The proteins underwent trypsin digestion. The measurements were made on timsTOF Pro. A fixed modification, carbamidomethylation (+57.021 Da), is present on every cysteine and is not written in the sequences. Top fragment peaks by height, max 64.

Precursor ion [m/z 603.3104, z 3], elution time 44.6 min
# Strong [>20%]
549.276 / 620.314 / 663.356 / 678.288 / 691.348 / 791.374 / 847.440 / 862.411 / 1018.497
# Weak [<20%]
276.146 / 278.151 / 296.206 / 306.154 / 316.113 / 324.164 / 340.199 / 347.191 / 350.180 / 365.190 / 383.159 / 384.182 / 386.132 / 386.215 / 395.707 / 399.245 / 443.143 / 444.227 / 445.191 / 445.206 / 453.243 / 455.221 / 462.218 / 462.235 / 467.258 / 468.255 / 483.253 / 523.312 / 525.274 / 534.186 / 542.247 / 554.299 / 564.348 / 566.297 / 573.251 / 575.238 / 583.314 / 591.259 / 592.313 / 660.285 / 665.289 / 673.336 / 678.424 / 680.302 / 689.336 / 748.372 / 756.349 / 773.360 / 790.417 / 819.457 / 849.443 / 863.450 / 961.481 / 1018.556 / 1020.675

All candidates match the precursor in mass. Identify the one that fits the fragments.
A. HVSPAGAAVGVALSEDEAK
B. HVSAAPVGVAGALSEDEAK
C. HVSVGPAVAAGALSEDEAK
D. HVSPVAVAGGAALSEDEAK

Chosen: A (HVSPAGAAVGVALSEDEAK). Per candidate, the matched b and y ions number 15 for A, 7 for B, 7 for C and 7 for D.

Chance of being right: 0.99
What each peak is:
mz,ion
306.154,b3-H2O
316.113,internal DEA
324.164,b3
347.191,y3
395.707,b9^2
445.191,y4-NH3
462.218,y4
467.258,internal PAGAAV
549.276,b6
573.251,y5-H2O
591.259,y5
592.313,a7
620.314,b7
660.285,y6-H2O
663.356,a8
673.336,b8-H2O
678.288,y6
691.348,b8
773.360,y7-H2O
790.417,b9
791.374,y7
847.440,b10
862.411,y8
961.481,y9
1018.497,y10